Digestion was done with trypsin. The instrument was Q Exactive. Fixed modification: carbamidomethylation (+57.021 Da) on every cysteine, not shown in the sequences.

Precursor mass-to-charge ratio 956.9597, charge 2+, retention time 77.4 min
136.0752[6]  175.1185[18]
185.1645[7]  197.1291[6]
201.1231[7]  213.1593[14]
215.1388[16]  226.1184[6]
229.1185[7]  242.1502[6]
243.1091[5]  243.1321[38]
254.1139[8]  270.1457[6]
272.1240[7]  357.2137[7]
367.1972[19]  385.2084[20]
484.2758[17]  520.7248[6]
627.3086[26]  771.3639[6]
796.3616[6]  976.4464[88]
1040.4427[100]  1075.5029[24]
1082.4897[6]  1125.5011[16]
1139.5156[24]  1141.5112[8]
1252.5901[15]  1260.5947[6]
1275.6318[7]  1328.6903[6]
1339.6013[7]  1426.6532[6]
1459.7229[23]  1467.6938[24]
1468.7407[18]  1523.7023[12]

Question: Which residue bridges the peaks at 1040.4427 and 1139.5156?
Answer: Gap: 99.0729 | Match: valine (V) | Residue mass: 99.0684

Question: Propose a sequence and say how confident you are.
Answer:
1) LEFPSSIVPM[+15.9949]YQNTDR	99%

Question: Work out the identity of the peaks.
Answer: 136.0752 is Y immonium | 175.1185 is y1 | 215.1388 is a2 | 243.1321 is b2 | 254.1139 is int. PSS-H2O | 272.1240 is int. PSS | 385.2084 is int. PSSI | 484.2758 is int. PSSIV | 520.7248 is y8++ | 796.3616 is y6 | 976.4464 is y8-CH4SO | 1040.4427 is y8 | 1139.5156 is y9 | 1252.5901 is y10 | 1275.6318 is y11-CH4SO | 1426.6532 is y12 | 1523.7023 is y13

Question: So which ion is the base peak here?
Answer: The ion y8 gives the peak at m/z 1040.4427; it corresponds to the last 8 residues (PMYQNTDR), charge 1+.